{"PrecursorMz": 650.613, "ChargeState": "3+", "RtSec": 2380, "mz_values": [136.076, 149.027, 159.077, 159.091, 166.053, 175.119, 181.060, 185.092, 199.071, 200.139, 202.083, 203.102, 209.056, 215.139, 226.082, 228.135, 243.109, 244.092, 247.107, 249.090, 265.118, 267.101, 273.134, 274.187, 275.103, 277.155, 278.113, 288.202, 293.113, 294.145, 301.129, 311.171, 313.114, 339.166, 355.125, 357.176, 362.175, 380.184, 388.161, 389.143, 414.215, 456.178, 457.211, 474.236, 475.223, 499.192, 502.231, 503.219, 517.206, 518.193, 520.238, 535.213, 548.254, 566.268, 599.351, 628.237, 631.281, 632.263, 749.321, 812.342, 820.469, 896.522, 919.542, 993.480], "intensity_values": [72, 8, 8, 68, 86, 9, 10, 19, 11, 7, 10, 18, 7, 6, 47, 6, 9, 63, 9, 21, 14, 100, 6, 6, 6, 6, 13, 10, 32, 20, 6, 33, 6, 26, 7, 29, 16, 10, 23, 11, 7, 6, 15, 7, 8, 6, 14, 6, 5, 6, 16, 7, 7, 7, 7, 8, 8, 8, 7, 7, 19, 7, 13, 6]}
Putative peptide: ENIYEYNQESNWLTM[Oxidation]
Confidence: firm
Not ruled out: none
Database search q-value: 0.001
Protein: Larval serum protein 1 alpha chain (Lsp1alpha, P11995)
Organism: Drosophila melanogaster
Measured neutral mass: 1948.817 Da
Peptide ends: one end was not made by the enzyme
Order not fixed by the main ion series: E1-N2, E5-Y6, N7-N11
Annotated peaks:
- y1, 166.053
- y2, 267.101
- y3, 380.184
- y4, 566.268
- b2, 244.092
- b3, 357.176
- b4, 520.238
- b6, 812.342
- y2-CH4SO, 203.102
- y2-H2O, 249.090
- y3-H2O, 362.175
- y4-H2O, 548.254
- y6-H2O, 749.321
- b2-H2O, 226.082
- b3-H2O, 339.166
- b4-H2O, 502.231
- internal NI-CO, 200.139
- internal SN, 202.083
- internal LT, 215.139
- internal NI, 228.135
- internal NQ, 243.109
- internal YE-CO, 265.118
- internal NW-CO, 273.134
- internal YE-H2O, 275.103
- internal IY, 277.155
- internal YN, 278.113
- internal YE, 293.113
- internal NW, 301.129
- internal SNW, 388.161
- internal NWL, 414.215
- internal YEY, 456.178
- internal ESNW, 517.206
- internal EYNQ, 535.213
- immonium Y, 136.076
- immonium W, 159.091

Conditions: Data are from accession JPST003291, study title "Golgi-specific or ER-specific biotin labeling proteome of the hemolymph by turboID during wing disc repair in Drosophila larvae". Organism: Drosophila melanogaster. Sample conditions: material: larval hemolymph; genotype: fat body Mgat2-V5-TurboID (Golgi-targeted); treatment: wing disc ablation. The proteins underwent trypsin digestion. Acquired on Q Exactive with HCD.